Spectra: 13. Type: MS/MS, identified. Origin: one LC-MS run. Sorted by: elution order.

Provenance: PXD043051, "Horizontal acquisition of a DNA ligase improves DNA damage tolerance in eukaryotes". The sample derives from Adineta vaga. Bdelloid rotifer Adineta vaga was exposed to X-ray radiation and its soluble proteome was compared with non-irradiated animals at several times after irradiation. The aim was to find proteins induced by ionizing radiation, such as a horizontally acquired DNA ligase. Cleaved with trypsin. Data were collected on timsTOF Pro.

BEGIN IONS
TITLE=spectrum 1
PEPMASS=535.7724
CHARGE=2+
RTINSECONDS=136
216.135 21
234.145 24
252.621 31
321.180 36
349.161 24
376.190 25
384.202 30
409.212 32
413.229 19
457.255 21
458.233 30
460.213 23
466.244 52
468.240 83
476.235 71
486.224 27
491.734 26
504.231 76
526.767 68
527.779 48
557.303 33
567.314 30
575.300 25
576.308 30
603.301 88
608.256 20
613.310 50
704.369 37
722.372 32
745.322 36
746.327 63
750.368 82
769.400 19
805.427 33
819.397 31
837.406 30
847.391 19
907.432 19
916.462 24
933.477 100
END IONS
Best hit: HGATHVFSSK, very strong
Modified residues: none
Mass error: -0.2 ppm
Bond coverage: 7 of 9
Peak annotations: 216.135 y2-18; 234.145 y2; 252.621 b5^2; 321.180 y3; 349.161 b4-18; 384.202 internal HVF; 458.233 y9-18^2; 468.240 y4; 476.235 a5; 486.224 b5-18; 504.231 b5; 526.767 precursor-18^2; 567.314 y5; 603.301 b6; 704.369 y6; 722.372 a7; 750.368 b7; 805.427 y7; 819.397 b8-18; 837.406 b8; 916.462 y9-17; 933.477 y9

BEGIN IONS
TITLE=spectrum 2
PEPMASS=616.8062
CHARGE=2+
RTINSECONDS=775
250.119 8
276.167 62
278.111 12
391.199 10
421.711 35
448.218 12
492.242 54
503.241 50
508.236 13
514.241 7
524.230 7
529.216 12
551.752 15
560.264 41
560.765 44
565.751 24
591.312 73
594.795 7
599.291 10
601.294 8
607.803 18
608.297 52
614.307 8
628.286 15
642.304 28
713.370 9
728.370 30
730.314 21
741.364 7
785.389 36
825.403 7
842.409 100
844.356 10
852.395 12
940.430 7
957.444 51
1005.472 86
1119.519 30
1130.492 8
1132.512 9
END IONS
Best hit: INYGGHVTDTR, very strong
Modified residues: none
Mass error: +2.7 ppm
Bond coverage: 9 of 10
Peak annotations: 250.119 internal NY-28; 276.167 y2; 278.111 internal NY; 391.199 b3; 421.711 b8^2; 448.218 b4; 492.242 y4; 503.241 y9^2; 551.752 y10-17^2; 560.264 y10^2; 560.765 y10^2 iso1; 591.312 y5; 607.803 precursor-18^2; 608.297 precursor-17^2; 614.307 a6; 642.304 b6; 713.370 a7; 728.370 y6; 741.364 b7; 785.389 y7; 842.409 b8; 957.444 b9; 1005.472 y9; 1119.519 y10

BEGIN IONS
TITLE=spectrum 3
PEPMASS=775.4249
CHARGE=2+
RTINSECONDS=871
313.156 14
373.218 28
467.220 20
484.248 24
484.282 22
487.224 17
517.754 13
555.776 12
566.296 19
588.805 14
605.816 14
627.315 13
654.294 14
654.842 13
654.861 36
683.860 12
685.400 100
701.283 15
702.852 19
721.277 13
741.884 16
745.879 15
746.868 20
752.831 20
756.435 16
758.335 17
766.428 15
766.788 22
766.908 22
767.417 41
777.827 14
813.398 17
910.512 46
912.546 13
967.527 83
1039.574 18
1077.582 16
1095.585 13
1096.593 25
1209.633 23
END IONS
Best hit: VAAVNGAGPGAPSKPTR, very strong
Modified residues: none
Mass error: -1.3 ppm
Bond coverage: 8 of 16
Peak annotations: 373.218 y3; 484.282 y4-17; 566.296 b7-17; 654.861 y14^2; 685.400 y6; 756.435 y7; 766.428 precursor-18^2; 766.908 precursor-17^2; 910.512 y9; 967.527 y10; 1077.582 y12-18; 1095.585 y12; 1209.633 y13

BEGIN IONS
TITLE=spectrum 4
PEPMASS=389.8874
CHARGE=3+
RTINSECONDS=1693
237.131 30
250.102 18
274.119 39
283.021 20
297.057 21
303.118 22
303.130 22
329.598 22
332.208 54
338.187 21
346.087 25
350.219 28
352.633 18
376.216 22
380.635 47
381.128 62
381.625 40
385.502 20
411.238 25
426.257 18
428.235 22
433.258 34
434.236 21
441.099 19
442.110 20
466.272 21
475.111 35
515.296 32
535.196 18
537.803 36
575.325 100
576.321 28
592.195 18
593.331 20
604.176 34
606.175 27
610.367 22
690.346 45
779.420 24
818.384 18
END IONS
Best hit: HVIKDWLEK, strong
Modified residues: none
Mass error: -3.8 ppm
Bond coverage: 5 of 8
Peak annotations: 237.131 b2; 332.208 b3-18; 350.219 b3; 466.272 y7^2; 575.325 y4; 576.321 b5-17; 593.331 b5; 690.346 y5; 779.420 b6

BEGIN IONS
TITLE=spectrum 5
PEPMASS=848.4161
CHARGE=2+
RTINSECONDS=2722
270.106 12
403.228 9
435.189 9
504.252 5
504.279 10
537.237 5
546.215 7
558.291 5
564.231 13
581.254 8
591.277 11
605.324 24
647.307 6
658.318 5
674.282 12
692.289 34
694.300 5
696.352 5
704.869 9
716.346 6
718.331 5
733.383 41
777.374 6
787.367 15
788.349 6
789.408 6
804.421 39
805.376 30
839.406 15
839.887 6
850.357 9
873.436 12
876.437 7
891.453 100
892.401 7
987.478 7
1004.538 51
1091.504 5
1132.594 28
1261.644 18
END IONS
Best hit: ASEFEQISAQTTVER, very strong
Modified residues: none
Mass error: +3.8 ppm
Bond coverage: 10 of 14
Peak annotations: 270.106 b3-18; 403.228 y3; 435.189 b4; 504.279 y4; 546.215 b5-18; 558.291 y10-17^2; 564.231 b5; 605.324 y5; 674.282 b6-18; 692.289 b6; 696.352 y12-17^2; 704.869 y12^2; 733.383 y6; 777.374 a7; 787.367 b7-18; 788.349 b7-17; 804.421 y7; 805.376 b7; 839.406 precursor-18^2; 839.887 precursor-17^2; 873.436 y8-18; 891.453 y8; 892.401 b8; 1004.538 y9; 1091.504 b10; 1132.594 y10; 1261.644 y11

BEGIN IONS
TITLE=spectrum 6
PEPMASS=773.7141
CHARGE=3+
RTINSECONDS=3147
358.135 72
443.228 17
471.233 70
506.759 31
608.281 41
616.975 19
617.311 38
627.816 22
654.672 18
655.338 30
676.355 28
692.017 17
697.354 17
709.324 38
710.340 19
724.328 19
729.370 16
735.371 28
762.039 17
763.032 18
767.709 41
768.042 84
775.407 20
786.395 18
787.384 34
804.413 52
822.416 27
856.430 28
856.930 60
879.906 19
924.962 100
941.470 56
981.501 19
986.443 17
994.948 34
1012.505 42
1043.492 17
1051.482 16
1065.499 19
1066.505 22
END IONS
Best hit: DNQIHTLQDEIAHQDETIAK, very strong
Modified residues: none
Mass error: +2.8 ppm
Bond coverage: 15 of 19
Peak annotations: 358.135 b3; 471.233 y8^2; 506.759 y9^2; 608.281 b5; 627.816 y11^2; 654.672 y17^3; 676.355 y6; 697.354 y18^3; 709.324 b6; 735.371 y19^3; 767.709 precursor-18^3; 768.042 precursor-17^3; 786.395 y7-18; 787.384 y7-17; 804.413 y7; 822.416 b7; 856.430 y15^2; 879.906 b15^2; 924.962 y16^2; 941.470 y8; 981.501 y17^2; 986.443 b17-17^2; 994.948 b17^2; 1012.505 y9; 1051.482 b18^2; 1065.499 b9; 1066.505 b9 iso1

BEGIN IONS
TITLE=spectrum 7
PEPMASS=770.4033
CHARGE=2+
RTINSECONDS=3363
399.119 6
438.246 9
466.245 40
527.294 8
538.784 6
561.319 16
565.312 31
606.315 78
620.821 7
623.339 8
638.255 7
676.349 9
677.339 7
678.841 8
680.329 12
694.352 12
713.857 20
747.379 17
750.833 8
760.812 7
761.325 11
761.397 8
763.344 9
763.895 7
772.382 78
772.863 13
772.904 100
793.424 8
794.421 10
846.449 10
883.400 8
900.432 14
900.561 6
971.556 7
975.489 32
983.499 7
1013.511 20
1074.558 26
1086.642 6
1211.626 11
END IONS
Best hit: GGTIHVEVADSWLR, very strong
Modified residues: none
Mass error: +5.1 ppm
Bond coverage: 7 of 13
Peak annotations: 438.246 a5; 466.245 b5; 561.319 y4; 565.312 b6; 606.315 y10^2; 676.349 y5; 694.352 b7; 747.379 y6; 761.397 precursor-18^2; 793.424 b8; 846.449 y7; 975.489 y8; 1074.558 y9; 1211.626 y10

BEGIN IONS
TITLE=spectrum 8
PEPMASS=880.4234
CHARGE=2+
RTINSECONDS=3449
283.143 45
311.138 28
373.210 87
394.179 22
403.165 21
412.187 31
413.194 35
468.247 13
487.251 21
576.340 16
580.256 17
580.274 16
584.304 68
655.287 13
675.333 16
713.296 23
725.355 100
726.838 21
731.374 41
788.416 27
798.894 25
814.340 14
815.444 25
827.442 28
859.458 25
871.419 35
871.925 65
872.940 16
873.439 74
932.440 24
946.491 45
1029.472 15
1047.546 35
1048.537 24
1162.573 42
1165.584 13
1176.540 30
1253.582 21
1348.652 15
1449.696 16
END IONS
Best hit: YFTWDTSKFPNPEK, very strong
Modified residues: none
Mass error: +3.9 ppm
Bond coverage: 11 of 13
Peak annotations: 283.143 a2; 311.138 b2; 373.210 y3; 394.179 b3-18; 412.187 b3; 487.251 y4; 580.256 b4-18; 584.304 y5; 713.296 b5; 725.355 y12^2; 731.374 y6; 798.894 y13^2; 814.340 b6; 859.458 y7; 871.419 precursor-18^2; 871.925 precursor-18^2 iso1; 946.491 y8; 1029.472 b8; 1047.546 y9; 1162.573 y10; 1176.540 b9; 1348.652 y11; 1449.696 y12

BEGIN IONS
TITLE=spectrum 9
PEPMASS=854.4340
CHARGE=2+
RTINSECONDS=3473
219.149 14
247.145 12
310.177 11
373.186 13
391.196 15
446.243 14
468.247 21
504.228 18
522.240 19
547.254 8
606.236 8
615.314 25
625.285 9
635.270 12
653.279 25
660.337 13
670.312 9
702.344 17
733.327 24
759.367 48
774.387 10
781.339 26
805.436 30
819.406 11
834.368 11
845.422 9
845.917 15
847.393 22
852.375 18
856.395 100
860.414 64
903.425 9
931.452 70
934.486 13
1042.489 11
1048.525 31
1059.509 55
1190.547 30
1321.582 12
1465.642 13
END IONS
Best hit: KMTDAINEPILFC(cam)R, strong
Modified residues: carbamidomethylation on C13
Mass error: +3.0 ppm
Bond coverage: 4 of 13
Peak annotations: 547.254 b5; 660.337 b6; 774.387 b7; 805.436 y6; 845.422 precursor-18^2; 845.917 precursor-17^2; 903.425 b8; 934.486 y7; 1048.525 y8

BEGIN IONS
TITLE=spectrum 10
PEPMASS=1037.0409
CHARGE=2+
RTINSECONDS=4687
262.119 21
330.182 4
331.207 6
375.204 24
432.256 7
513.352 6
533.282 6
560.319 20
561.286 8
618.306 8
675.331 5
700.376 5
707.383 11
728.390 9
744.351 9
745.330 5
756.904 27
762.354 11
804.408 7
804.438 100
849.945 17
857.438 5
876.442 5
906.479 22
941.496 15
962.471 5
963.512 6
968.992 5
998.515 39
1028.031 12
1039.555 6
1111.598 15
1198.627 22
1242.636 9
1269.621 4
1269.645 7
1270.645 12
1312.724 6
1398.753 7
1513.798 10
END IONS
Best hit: FNLWGGSLSIGHPFGATGVR, very strong
Modified residues: none
Mass error: +3.9 ppm
Bond coverage: 16 of 19
Peak annotations: 262.119 b2; 331.207 y3; 375.204 b3; 432.256 y4; 560.319 y6; 561.286 b4; 618.306 b5; 675.331 b6; 707.383 y7; 728.390 y15^2; 744.351 b7-18; 745.330 b7-17; 756.904 y16^2; 762.354 b7; 804.438 y8; 849.945 y17^2; 857.438 b8-18; 906.479 y18^2; 941.496 y9; 962.471 b9; 963.512 y19^2; 998.515 y10; 1028.031 precursor-18^2; 1111.598 y11; 1198.627 y12; 1269.645 b12; 1398.753 y14

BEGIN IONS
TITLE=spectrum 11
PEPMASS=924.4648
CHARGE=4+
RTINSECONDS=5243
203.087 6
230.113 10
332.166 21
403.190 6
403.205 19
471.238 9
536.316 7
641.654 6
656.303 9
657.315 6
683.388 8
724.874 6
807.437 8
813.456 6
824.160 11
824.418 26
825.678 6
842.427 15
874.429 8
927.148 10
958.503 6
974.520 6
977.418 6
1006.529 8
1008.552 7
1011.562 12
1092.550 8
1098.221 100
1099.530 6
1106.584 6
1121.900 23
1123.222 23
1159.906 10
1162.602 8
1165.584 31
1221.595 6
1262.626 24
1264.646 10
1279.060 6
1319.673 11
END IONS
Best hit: SIMAPDC(cam)GLILSDGSYVRPHTAVDQSLQFFITR, strong
Modified residues: carbamidomethylation on C7
Mass error: +0.5 ppm
Bond coverage: 8 of 32
Peak annotations: 203.087 internal MA; 332.166 b3; 403.205 b4; 536.316 y4; 683.388 y5; 958.503 y16^2; 1011.562 y8; 1098.221 y29^3; 1121.900 y30^3; 1165.584 y31^3; 1262.626 y22^2

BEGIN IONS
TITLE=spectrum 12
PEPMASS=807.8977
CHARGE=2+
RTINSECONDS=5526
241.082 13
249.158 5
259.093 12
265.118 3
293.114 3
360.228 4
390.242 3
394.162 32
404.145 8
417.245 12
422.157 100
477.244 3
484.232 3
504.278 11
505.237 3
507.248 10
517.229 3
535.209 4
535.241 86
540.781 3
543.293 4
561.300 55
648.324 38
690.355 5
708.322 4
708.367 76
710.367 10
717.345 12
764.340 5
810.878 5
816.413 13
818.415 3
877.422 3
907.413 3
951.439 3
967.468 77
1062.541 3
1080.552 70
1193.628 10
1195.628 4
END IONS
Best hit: (ac)-SEYIIC(cam)VFGSGGVGK, very strong
Modified residues: acetylation on the N-terminus and carbamidomethylation on C6
Mass error: +3.0 ppm
Bond coverage: 9 of 14
Peak annotations: 241.082 b2-18; 259.093 b2; 265.118 internal EY-28; 293.114 internal EY; 360.228 y4; 390.242 internal YII; 394.162 a3; 404.145 b3-18; 417.245 y5; 422.157 b3; 484.232 y10^2; 504.278 y6; 507.248 a4; 517.229 b4-18; 535.241 b4; 540.781 y11^2; 543.293 y7-18; 561.300 y7; 648.324 b5; 690.355 y8-18; 708.367 y8; 967.468 y10; 1062.541 y11-18; 1080.552 y11; 1193.628 y12

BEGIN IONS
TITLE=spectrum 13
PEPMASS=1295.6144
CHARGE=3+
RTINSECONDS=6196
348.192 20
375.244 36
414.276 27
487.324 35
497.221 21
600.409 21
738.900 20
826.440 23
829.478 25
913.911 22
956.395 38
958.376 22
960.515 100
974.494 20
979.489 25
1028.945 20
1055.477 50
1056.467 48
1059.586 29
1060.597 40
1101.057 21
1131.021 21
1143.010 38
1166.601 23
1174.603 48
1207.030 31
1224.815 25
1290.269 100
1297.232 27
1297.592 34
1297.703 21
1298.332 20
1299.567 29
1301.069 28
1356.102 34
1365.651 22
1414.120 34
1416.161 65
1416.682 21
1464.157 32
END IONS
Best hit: YFWDLC(cam)AVGDANKDGNIDLDEWLDVMNDIIGGLK, strong
Modified residues: carbamidomethylation on C6
Mass error: +3.6 ppm
Bond coverage: 11 of 33
Peak annotations: 487.324 y5; 497.221 b3; 600.409 y6; 829.478 y8; 913.911 b16^2; 956.395 b7; 960.515 y9; 1055.477 b8; 1059.586 y10; 1174.603 y11; 1299.567 b22^2; 1356.102 b23^2